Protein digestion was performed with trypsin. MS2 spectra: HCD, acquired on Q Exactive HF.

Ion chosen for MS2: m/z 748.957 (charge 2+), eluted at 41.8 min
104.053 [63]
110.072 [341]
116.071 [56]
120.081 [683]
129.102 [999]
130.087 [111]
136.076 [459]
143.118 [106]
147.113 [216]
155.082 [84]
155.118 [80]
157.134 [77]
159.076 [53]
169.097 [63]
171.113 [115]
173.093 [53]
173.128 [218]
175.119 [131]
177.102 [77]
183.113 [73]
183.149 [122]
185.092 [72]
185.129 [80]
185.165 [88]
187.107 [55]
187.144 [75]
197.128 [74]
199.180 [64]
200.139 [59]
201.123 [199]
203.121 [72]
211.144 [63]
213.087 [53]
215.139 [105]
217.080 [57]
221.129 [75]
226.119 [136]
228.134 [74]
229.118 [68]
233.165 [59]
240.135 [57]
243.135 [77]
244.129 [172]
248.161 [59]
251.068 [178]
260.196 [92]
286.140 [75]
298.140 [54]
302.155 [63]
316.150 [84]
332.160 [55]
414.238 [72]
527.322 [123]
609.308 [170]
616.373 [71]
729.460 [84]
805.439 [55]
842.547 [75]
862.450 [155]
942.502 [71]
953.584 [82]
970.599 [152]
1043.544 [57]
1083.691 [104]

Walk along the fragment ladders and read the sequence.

The neutral mass calculated from the precursor m/z 748.957 and charge 2+ is 1495.899 Da.

Starting from water plus a proton (19.018), the y series reads from the C-terminus:
y1 147.113: +128.095 = K
y2 260.196: +113.083 = L/I
y(n) 616.373: +356.177 = an open gap
y(n) 729.460: +113.087 = L/I
y(n) 842.547: +113.087 = L/I
y(n) 970.599: +128.052 = Q
y(n) 1083.691: +113.092 = L/I
Difference between MH+ and the last y ion: 413.22 = an open gap

b ions read from the N-terminal end; the starting point is a proton (1.007):
b2 171.113: +170.106 = perhaps A + V, or G + L/I (order unknown)
b3 286.140: +115.027 = D
b4 414.238: +128.098 = K
b5 527.322: +113.084 = L/I

These steps get as far as (170.106 Da)DKLQLL(356.177 Da)LK, leaving the gaps open. L is written for L/I.

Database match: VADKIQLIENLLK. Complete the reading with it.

170.106 = VA (calculated 170.106)
356.177 = ENL (calculated 356.170)
The whole peptide comes to 1495.897 Da, against 1495.899 measured.

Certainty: very high, 99%
Peak identities: 129.102: y1-H2O+, 147.113: y1+, 970.599: y8+, 527.322: b5+, 171.113: b2+, 130.087: y1-NH3+, 143.118: a2+, 1083.691: y9+, 260.196: y2+, 729.460: y6+, 953.584: y8-NH3+, 286.140: b3+, 842.547: y7+, 414.238: b4+, 616.373: y5+